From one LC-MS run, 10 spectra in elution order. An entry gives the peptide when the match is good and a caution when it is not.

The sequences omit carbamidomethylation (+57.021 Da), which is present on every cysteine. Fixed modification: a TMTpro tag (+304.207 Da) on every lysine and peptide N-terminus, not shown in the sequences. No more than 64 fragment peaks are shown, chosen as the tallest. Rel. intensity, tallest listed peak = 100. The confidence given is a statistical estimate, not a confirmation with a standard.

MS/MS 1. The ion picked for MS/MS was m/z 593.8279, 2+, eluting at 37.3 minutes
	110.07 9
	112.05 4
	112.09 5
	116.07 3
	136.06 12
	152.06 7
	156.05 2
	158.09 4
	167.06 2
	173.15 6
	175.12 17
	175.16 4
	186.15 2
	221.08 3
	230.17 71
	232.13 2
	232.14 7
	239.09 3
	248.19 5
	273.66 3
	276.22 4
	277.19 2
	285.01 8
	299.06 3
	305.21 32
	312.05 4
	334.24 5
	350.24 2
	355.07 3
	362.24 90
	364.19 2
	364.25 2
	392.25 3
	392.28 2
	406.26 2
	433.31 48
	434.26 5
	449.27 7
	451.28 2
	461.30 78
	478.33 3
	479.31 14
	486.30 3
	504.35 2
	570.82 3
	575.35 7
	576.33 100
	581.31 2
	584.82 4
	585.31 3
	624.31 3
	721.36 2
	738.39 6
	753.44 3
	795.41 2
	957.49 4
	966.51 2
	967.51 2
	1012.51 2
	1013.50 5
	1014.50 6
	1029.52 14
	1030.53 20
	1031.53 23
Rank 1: SGPPPGSQR
Estimated probability: 90%
Theoretical neutral mass: 1185.6427 Da | Precursor error: -1.2 ppm
Peak identities:
m/z 175.12: y1
m/z 738.39: y7
m/z 795.41: y8
m/z 392.25: b1
m/z 449.27: b2
m/z 158.09: y1-NH3
m/z 624.31: y6-NH3
m/z 721.36: y7-NH3
m/z 364.25: a1
m/z 584.82: p-H2O 2+
m/z 585.31: p-NH3 2+
m/z 112.09: imm R-NH3
m/z 305.21: tag ion

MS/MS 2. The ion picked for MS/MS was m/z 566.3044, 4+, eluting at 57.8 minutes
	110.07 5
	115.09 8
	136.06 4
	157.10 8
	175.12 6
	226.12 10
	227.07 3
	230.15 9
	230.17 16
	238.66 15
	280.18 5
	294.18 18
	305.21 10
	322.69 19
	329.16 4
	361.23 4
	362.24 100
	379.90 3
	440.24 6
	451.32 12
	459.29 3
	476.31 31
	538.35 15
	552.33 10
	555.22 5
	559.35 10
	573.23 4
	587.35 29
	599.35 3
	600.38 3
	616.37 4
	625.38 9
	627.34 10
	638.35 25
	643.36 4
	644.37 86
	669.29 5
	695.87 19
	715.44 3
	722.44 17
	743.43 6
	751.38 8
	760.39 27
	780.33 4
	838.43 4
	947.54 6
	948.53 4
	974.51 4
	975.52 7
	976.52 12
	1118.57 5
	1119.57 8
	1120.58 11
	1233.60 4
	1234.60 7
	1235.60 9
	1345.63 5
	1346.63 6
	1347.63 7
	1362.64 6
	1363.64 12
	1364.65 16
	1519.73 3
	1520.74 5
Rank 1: GPQGVEDGDRPQPSSK
Estimated probability: 99%
Theoretical neutral mass: 2261.1897 Da | Precursor error: -0.5 ppm
Peak identities:
m/z 451.32: y1
m/z 538.35: y2
m/z 625.38: y3
m/z 722.44: y4
m/z 947.54: y6
m/z 552.33: y7 2+
m/z 638.35: y9 2+
m/z 695.87: y10 2+
m/z 760.39: y11 2+
m/z 838.43: y13 2+
m/z 362.24: b1
m/z 459.29: b2
m/z 587.35: b3
m/z 644.37: b4
m/z 743.43: b5
m/z 751.38: y11-H2O 2+
m/z 627.34: b4-NH3
m/z 559.35: a3
m/z 616.37: a4
m/z 715.44: a5
m/z 157.10: GV internal
m/z 226.12: PQ internal
m/z 329.16: GDR internal
m/z 305.21: tag ion

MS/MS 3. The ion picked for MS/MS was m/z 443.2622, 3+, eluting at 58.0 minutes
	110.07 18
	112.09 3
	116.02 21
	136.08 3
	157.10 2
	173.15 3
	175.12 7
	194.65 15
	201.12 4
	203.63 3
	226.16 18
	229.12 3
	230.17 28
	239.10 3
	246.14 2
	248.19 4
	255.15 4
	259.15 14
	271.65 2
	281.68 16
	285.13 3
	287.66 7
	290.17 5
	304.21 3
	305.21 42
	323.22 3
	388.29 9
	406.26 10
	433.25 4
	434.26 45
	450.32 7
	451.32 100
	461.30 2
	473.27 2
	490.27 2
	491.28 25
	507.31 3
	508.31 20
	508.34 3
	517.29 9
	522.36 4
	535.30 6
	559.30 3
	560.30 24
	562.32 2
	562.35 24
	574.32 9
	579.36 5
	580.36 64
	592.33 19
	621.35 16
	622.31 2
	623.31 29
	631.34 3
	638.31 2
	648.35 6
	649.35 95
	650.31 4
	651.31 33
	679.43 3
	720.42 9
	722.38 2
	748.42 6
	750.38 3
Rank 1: ETGGVEK
Estimated probability: 95%
Theoretical neutral mass: 1326.7640 Da | Precursor error: +0.6 ppm
Peak identities:
m/z 451.32: y1
m/z 226.16: y1 2+
m/z 580.36: y2
m/z 679.43: y3
m/z 434.26: b1
m/z 535.30: b2
m/z 592.33: b3
m/z 649.35: b4
m/z 748.42: b5
m/z 562.35: y2-H2O
m/z 281.68: y2-H2O 2+
m/z 517.29: b2-H2O
m/z 574.32: b3-H2O
m/z 631.34: b4-H2O
m/z 406.26: a1
m/z 507.31: a2
m/z 621.35: a4
m/z 720.42: a5
m/z 157.10: GV internal
m/z 201.12: VE-CO internal
m/z 229.12: VE internal
m/z 305.21: tag ion

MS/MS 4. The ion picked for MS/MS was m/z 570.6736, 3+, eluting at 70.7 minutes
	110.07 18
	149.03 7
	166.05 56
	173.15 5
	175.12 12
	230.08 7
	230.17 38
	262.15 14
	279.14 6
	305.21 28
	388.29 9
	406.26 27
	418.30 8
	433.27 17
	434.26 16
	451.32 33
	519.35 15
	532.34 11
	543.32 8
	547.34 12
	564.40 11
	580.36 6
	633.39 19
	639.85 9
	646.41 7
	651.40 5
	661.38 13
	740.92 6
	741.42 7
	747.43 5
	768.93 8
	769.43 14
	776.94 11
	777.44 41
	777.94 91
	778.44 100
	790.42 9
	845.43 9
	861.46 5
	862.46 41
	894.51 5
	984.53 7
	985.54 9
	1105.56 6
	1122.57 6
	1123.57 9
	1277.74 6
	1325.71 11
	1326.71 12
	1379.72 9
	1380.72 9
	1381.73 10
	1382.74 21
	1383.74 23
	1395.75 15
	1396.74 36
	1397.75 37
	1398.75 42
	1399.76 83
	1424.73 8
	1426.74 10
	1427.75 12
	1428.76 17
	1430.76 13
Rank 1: QVEEAERLK
Estimated probability: 90%
Theoretical neutral mass: 1708.9969 Da | Precursor error: +1.2 ppm
Peak identities:
m/z 451.32: y1
m/z 564.40: y2
m/z 1277.74: y8
m/z 433.27: b1
m/z 532.34: b2
m/z 661.38: b3
m/z 790.42: b4
m/z 861.46: b5
m/z 633.39: a3
m/z 305.21: tag ion

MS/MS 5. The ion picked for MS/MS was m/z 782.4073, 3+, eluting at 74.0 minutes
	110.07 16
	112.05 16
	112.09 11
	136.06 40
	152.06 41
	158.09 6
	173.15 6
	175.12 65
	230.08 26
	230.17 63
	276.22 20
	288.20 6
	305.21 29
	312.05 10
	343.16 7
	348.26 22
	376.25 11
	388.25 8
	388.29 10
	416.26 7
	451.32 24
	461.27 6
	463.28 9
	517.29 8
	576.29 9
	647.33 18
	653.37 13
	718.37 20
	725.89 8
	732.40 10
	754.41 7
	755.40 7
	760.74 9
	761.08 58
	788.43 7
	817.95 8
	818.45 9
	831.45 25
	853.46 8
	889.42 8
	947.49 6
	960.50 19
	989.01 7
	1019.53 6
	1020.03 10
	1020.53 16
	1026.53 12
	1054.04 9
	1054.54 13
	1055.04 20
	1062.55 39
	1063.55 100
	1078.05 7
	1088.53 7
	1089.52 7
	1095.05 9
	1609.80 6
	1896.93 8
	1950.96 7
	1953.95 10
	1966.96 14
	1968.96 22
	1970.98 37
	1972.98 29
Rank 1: M(+15.99)EENEKELAACQLR
Estimated probability: 99%
Theoretical neutral mass: 2344.2012 Da | Precursor error: -0.5 ppm
Peak identities:
m/z 175.12: y1
m/z 288.20: y2
m/z 416.26: y3
m/z 576.29: y4
m/z 647.33: y5
m/z 718.37: y6
m/z 831.45: y7
m/z 960.50: y8
m/z 818.45: y11 2+
m/z 947.49: y13 2+
m/z 158.09: y1-NH3
m/z 517.29: b2-CH4SO
m/z 889.42: b5-CH4SO
m/z 761.08: p-CH4SO 3+
m/z 112.09: imm R-NH3
m/z 305.21: tag ion

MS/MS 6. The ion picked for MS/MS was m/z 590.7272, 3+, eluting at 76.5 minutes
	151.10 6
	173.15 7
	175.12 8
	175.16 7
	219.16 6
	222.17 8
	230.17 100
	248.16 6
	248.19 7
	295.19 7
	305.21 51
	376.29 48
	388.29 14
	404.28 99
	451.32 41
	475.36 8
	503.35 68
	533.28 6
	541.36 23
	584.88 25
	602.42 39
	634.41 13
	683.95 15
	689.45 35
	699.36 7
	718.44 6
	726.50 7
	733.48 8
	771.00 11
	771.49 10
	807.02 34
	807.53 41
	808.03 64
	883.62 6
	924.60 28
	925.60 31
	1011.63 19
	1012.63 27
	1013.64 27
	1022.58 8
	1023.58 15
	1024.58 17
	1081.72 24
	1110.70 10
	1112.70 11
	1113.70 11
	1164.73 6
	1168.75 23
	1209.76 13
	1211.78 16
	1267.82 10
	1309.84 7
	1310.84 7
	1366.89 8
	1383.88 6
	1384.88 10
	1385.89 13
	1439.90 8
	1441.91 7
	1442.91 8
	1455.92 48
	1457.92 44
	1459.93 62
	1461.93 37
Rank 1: VVVSPTKK
Estimated probability: 99%
Theoretical neutral mass: 1769.1596 Da | Precursor error: +0.1 ppm
Peak identities:
m/z 451.32: y1
m/z 883.62: y2
m/z 1081.72: y4
m/z 541.36: y4 2+
m/z 1168.75: y5
m/z 584.88: y5 2+
m/z 1267.82: y6
m/z 634.41: y6 2+
m/z 1366.89: y7
m/z 683.95: y7 2+
m/z 404.28: b1
m/z 503.35: b2
m/z 602.42: b3
m/z 689.45: b4
m/z 376.29: a1
m/z 475.36: a2
m/z 718.44: SPTK internal
m/z 305.21: tag ion

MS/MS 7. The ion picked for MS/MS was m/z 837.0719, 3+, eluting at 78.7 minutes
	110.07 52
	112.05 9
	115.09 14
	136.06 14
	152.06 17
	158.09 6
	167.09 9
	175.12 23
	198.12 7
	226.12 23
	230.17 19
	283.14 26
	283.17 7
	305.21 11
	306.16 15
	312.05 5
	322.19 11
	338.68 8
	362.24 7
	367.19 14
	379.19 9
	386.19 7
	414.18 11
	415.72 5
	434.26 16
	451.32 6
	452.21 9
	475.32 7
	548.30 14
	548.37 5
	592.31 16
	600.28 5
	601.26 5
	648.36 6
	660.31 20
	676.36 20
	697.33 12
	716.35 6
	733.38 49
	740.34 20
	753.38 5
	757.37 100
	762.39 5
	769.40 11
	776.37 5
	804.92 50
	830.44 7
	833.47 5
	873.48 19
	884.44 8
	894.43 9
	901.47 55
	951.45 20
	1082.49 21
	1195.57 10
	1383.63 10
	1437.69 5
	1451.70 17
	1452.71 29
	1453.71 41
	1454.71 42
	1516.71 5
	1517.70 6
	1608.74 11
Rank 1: ENQGPAPQGMIMGHPPQEMR
Estimated probability: 99%
Theoretical neutral mass: 2508.1997 Da | Precursor error: -2.3 ppm
Peak identities:
m/z 175.12: y1
m/z 306.16: y2
m/z 660.31: y5
m/z 757.37: y6
m/z 379.19: y6 2+
m/z 894.43: y7
m/z 951.45: y8
m/z 1082.49: y9
m/z 1195.57: y10
m/z 1383.63: y12
m/z 1608.74: y14
m/z 434.26: b1
m/z 548.30: b2
m/z 676.36: b3
m/z 733.38: b4
m/z 830.44: b5
m/z 901.47: b6
m/z 158.09: y1-NH3
m/z 740.34: y6-NH3
m/z 716.35: b4-NH3
m/z 884.44: b6-NH3
m/z 648.36: a3
m/z 873.48: a6
m/z 198.12: PQ-CO internal
m/z 226.12: PQ internal
m/z 283.14: QGP internal
m/z 414.18: PQGM internal
m/z 452.21: PPQE internal
m/z 110.07: imm H
m/z 305.21: tag ion

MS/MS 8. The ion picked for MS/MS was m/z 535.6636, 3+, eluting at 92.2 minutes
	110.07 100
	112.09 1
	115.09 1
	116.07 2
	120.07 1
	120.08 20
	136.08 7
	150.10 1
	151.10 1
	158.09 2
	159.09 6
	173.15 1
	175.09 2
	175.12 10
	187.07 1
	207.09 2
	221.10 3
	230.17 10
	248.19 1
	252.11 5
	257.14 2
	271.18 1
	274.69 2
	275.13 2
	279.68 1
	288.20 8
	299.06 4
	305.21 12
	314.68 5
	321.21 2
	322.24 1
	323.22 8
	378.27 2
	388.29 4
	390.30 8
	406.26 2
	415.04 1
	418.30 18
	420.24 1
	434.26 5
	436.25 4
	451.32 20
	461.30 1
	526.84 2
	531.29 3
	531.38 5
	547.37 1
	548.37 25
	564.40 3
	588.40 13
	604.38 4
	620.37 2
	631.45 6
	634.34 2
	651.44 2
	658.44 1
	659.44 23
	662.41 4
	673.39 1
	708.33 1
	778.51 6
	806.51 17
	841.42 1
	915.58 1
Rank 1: LLGAFHNPK
Estimated probability: 99%
Theoretical neutral mass: 1603.9695 Da | Precursor error: -0.4 ppm
Peak identities:
m/z 451.32: y1
m/z 548.37: y2
m/z 274.69: y2 2+
m/z 662.41: y3
m/z 418.30: b1
m/z 531.38: b2
m/z 588.40: b3
m/z 659.44: b4
m/z 806.51: b5
m/z 390.30: a1
m/z 631.45: a4
m/z 778.51: a5
m/z 252.11: HN internal
m/z 110.07: imm H
m/z 120.08: imm F
m/z 305.21: tag ion

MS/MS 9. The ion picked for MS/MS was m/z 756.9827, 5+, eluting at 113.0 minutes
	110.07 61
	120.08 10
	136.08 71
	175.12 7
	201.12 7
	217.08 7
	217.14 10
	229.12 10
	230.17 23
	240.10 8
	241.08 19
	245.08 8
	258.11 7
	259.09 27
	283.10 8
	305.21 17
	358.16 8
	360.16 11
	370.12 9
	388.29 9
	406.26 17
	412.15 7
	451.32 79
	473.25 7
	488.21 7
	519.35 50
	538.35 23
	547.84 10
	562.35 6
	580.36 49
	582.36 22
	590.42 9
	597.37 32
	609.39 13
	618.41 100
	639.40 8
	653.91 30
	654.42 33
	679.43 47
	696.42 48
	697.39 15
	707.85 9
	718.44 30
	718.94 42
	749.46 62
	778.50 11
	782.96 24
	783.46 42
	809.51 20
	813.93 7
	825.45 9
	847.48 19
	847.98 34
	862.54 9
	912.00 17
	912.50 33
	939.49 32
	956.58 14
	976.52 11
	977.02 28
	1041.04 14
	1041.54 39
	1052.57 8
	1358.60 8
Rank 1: TLVMLDEQGEQLDRVEEGMNHINQDMK
Estimated probability: 90%
Theoretical neutral mass: 3779.8778 Da | Precursor error: -0.2 ppm
Peak identities:
m/z 451.32: y1
m/z 582.36: y2
m/z 697.39: y3
m/z 825.45: y4
m/z 939.49: y5
m/z 1052.57: y6
m/z 406.26: b1
m/z 519.35: b2
m/z 618.41: b3
m/z 749.46: b4
m/z 862.54: b5
m/z 590.42: a3
m/z 358.16: LDE internal
m/z 360.16: MLD internal
m/z 110.07: imm H
m/z 305.21: tag ion

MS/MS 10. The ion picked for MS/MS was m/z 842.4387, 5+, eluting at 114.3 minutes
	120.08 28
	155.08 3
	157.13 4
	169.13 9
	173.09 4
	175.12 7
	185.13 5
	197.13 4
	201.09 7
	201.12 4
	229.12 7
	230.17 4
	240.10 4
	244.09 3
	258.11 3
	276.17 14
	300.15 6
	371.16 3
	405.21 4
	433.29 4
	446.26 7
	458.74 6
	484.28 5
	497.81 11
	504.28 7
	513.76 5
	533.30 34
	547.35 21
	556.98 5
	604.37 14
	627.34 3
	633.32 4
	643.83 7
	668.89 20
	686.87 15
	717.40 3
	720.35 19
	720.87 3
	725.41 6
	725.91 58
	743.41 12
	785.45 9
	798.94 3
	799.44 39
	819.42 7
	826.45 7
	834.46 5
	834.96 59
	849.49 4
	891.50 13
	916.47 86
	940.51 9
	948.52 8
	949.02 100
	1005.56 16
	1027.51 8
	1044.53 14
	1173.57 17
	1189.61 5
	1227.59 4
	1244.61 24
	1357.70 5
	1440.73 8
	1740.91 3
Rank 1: SRPSAPWTGQIIVTEEEPSEGIVPGPPTDLSVTEATR
Estimated probability: 60%
Peak identities:
m/z 175.12: y1
m/z 276.17: y2
m/z 1189.61: y11
m/z 643.83: y12 2+
m/z 1440.73: y14
m/z 720.87: y14 2+
m/z 686.87: b10 2+
m/z 743.41: b11 2+
m/z 849.49: b13 2+
m/z 891.50: b14-NH3 2+
Likely also present: QKEVNENFAIDLIAEQPVSEVETR [z=4] - y3 405.21, y4 504.28, y5 633.32, y6 720.35, y7 819.42, y8 916.47, y9 1044.53, y10 1173.57, y11 1244.61, y12 1357.70

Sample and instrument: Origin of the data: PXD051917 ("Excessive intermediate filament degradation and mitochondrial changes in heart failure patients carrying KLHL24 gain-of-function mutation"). The sample was obtained from Homo sapiens. Peptides were generated by digestion with trypsin. Instrument and fragmentation method: Orbitrap Exploris 480, HCD.